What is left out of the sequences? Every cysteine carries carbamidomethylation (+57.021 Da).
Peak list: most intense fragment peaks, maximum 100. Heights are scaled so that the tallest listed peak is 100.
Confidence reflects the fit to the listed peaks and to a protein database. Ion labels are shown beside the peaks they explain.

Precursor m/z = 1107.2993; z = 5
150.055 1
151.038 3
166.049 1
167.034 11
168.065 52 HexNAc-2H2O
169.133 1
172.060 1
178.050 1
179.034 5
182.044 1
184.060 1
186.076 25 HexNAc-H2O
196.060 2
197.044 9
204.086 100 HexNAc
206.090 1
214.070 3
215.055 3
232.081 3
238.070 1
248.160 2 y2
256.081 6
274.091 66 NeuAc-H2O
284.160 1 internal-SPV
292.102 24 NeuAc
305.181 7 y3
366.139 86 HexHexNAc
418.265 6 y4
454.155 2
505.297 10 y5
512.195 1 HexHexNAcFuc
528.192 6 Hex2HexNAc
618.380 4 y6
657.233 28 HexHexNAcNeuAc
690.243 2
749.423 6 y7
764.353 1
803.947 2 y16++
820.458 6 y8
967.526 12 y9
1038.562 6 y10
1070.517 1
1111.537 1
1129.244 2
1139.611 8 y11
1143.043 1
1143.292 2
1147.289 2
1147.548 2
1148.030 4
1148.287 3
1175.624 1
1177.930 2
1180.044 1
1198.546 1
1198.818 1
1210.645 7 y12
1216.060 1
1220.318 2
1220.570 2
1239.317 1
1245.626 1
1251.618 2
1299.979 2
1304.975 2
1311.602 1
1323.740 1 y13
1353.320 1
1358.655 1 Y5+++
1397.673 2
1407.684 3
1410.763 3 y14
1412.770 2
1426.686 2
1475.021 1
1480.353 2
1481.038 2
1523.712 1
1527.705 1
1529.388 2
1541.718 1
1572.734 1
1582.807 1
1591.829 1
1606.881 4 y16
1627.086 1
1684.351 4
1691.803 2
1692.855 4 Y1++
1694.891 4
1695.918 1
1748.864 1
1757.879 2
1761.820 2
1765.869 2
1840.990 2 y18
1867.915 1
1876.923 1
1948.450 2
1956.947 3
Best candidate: QLAHQSN[+2350.8304]STNIFFSPVSIATAFAMLSLGTK, fairly confident
Elemental formula: C233H371N43O108S
Calculated monoisotopic mass: 5531.4581 Da
Precursor error: +0.4 ppm
Backbone bonds with an ion: 15 of 29
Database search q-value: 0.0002
Order taken from the database: Q1-F12, F13-S14, P15-V16, T29-K30

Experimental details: Recorded for this sample: material: plasma. Digestion was done with trypsin. Peptides were fragmented with HCD.